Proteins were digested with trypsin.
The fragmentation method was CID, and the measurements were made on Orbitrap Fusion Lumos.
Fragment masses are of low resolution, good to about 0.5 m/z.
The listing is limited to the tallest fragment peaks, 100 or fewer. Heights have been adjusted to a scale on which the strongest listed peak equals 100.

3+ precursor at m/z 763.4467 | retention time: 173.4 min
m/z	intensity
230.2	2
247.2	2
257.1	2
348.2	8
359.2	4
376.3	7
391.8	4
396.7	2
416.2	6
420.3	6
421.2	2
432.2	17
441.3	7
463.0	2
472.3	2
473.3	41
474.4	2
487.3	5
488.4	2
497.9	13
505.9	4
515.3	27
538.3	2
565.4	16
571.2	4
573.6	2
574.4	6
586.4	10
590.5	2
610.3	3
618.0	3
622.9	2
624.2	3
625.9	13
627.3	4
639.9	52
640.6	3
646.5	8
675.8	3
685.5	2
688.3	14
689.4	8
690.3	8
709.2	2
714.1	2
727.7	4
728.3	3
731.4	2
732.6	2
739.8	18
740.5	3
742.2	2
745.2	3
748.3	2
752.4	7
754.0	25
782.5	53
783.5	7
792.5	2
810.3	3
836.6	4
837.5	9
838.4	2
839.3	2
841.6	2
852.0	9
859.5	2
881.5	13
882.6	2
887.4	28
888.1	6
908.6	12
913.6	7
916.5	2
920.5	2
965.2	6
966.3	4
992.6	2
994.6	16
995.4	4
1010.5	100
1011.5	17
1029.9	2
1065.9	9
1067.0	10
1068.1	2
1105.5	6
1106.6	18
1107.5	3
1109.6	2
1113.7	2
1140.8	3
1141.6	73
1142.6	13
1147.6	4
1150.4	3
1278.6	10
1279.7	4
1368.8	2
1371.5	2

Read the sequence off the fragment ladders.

With a charge of 3+, the precursor at m/z 763.4467 amounts to 2287.318 Da as a neutral molecule.

In the y series, reading runs from the C-terminus and begins at water plus a proton (19.018):
y1 376.3: +357.3 = K(+229.16)
y2 473.3: +97.0 = P
y3 586.4: +113.1 = L/I
y4 685.5: +99.1 = V
y5 782.5: +97.0 = P
y6 913.6: +131.1 = M
y7 1010.5: +96.9 = P
y8 1147.6: +137.1 = H
Last y ion to whole peptide (MH+): 1140.7 = a gap (residues unknown)

The b ions, taken from the N-terminus, build up from a proton (1.007):
b? 416.2: +415.2 = a gap that fits W, or A + D, or E + G, or S + V, after taking off the terminal +229.16 (order open)
b? 515.3: +99.1 = V
b? 810.3: +295.0 = a gap (residues unknown)
b? 881.5: +71.2 = A
b? 994.6: +113.1 = L/I
b? 1141.6: +147.0 = F
b? 1278.6: +137.0 = H

What the steps support is <gap 415.2>V<gap 295.0>ALFHPMPVLPK[TMT6plex]; they leave the rest open. Leu and Ile weigh the same, so both are written L.

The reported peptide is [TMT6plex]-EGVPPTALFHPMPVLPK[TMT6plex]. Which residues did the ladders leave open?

415.2: [TMT6plex]-EG, 415.227 by calculation
295.0: PPT, 295.153 by calculation
Its calculated mass is 2287.317 Da, and the precursor gives 2287.318.

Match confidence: 0.99
Peaks accounted for:
376.3 → y_1
391.8 → y_5++
416.2 → b_2
432.2 → y_9+++ or b_7-H2O++
473.3 → y_2
474.4 → y_2 isotope
487.3 → a_3
497.9 → b_8++
515.3 → b_3
571.2 → b_9++
574.4 → y_8++
586.4 → y_3
639.9 → b_10++
685.5 → y_4
688.3 → b_11++
739.8 → y_11++
754.0 → b_12++
782.5 → y_5
783.5 → y_5 isotope
792.5 → b_6-H2O
810.3 → b_6
852.0 → b_14++
881.5 → b_7
882.6 → b_7 isotope
887.4 → y_14++
908.6 → b_15++
913.6 → y_6
992.6 → y_7-H2O
994.6 → b_8
995.4 → b_8 isotope
1010.5 → y_7
1011.5 → y_7 isotope
1141.6 → b_9
1142.6 → b_9 isotope
1147.6 → y_8
1278.6 → b_10
1279.7 → b_10 isotope